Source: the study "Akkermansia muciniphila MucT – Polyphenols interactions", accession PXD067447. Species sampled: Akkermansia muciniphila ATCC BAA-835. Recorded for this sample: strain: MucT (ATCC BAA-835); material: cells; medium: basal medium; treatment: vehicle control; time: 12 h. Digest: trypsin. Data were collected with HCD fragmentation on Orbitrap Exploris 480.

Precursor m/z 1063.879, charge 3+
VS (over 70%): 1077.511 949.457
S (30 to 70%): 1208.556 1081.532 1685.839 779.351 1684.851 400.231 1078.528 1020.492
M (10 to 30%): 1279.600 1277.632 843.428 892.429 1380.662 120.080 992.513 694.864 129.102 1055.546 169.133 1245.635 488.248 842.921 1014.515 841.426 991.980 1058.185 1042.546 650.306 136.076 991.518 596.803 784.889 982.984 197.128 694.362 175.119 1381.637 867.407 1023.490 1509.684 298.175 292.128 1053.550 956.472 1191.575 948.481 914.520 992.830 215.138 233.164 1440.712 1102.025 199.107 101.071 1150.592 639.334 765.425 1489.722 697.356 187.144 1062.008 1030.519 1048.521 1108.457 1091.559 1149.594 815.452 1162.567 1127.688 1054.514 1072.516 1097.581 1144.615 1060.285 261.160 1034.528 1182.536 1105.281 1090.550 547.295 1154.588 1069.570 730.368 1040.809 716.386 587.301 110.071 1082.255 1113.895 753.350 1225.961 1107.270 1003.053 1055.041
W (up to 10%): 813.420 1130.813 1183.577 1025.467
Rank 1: VFSKNNEASITLTVPVN[+0.9840]ESEDVVALLEDR (tentative)
Observed mass: 3188.615 Da
Ion assignments: 120.080 = imm(F); 175.119 = y1; 587.301 = b11-H2O++; 694.362 = b13-H2O++; 694.864 = b13-NH3++; 716.386 = y6; 815.452 = y7; 843.428 = y15++; 914.520 = y8; 991.518 = y18-NH3++; 1058.185 = precursor-NH3+++; 1072.516 = b20-NH3++; 1090.550 = b10; 1091.559 = b10 M+1; 1150.592 = y21++; 1245.635 = y11; 1489.722 = y13; 1685.839 = y15